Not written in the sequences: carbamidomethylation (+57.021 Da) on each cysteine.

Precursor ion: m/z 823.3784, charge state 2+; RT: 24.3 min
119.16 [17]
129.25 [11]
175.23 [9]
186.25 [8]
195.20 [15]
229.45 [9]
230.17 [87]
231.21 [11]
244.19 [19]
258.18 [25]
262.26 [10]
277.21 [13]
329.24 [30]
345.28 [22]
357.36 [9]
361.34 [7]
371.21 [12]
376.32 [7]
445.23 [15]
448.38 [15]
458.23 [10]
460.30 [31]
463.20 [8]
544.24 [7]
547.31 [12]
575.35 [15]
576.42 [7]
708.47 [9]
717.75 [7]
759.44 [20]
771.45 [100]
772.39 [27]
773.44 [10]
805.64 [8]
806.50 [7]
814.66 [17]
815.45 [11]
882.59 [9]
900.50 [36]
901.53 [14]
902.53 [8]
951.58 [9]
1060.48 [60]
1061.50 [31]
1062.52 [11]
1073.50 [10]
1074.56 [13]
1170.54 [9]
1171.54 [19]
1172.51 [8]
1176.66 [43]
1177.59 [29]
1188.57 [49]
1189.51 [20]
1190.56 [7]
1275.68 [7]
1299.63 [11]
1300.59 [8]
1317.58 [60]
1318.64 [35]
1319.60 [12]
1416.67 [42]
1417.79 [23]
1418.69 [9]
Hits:
1. TQVEQCEPVN(+0.98)DAVR (0.99)
Mods: deamidation on N10
Elemental formula: C66H108N20O27S
Error: +0.5 ppm
Intensity explained: 62%
Species: Homo sapiens
Matched peaks: 175.23 y1, 230.17 b2, 329.24 b3, 345.28 y3, 458.23 b4, 460.30 y4, 575.35 y5, 576.42 y5 13C, 771.45 y7, 772.39 y7 13C, 814.66 p-18^2, 900.50 y8, 901.53 y8 13C, 1060.48 y9, 1061.50 y9 13C, 1170.54 y10-18, 1171.54 y10-17, 1172.51 y10-17 13C, 1188.57 y10, 1189.51 y10 13C, 1299.63 y11-18, 1317.58 y11, 1318.64 y11 13C, 1416.67 y12, 1417.79 y12 13C

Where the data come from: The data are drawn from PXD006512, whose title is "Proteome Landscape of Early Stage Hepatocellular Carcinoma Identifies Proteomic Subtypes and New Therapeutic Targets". The material is from Homo sapiens. The proteins underwent trypsin digestion. Acquisition: HCD on Orbitrap Fusion. Fragment tolerance: 0.5 m/z.